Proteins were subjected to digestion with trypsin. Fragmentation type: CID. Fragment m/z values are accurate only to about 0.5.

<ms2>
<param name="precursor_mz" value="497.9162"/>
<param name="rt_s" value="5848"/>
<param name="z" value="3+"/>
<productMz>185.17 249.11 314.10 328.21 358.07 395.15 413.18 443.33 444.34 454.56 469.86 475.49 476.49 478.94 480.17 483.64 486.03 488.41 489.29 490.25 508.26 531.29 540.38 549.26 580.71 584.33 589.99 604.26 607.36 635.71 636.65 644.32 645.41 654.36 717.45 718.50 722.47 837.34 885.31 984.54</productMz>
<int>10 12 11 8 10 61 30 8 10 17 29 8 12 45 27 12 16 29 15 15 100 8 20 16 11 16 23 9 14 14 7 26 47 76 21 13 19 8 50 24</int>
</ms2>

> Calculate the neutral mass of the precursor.
Neutral mass = 3 × (m/z − 1.00728) = 1490.727 Da.

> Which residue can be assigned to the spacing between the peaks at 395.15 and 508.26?
A difference of 113.11 is observed; it matches leucine or isoleucine (L/I), residue mass 113.08.

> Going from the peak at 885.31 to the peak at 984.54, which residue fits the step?
The peaks are 99.23 apart, matching valine (V) with residue mass 99.07.

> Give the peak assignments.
{"y3 +TM(ox)K": 395.15, "y4 +L": 508.26, "y5 +V": 607.36, "y6 +D": 722.47, "y7 +D": 837.34, "y8^2+ +A": 454.56, "y11^2+ +VGN": 589.99, "y12^2+ +E": 654.36, "b2 +AL": 185.17, "b3 +E": 314.10, "b4 +V": 413.18, "b6 +GN": 584.33, "b7^2+ +A": 328.21, "b9 +DD": 885.31, "b9^2+": 443.33, "b10 +V": 984.54, "b11^2+ +L": 549.26, "y4-18": 490.25, "y10-18^2+": 531.29, "y12-18^2+": 645.41, "y10^2+ or b11-18^2+": 540.38}

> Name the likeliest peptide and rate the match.
ALEVGNADDVLTM(ox)K (99%)

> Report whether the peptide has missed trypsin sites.
No missed sites.

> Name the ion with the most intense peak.
The peak at m/z 508.26 is y4: the last 4 residues (LTMK), charge 1+.

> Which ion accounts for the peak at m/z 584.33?
m/z 584.33 is assigned as b6, that is, the first 6 residues (ALEVGN), charge 1+.

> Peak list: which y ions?
y3, y4, y5, y6, y7, y8, y11 and y12.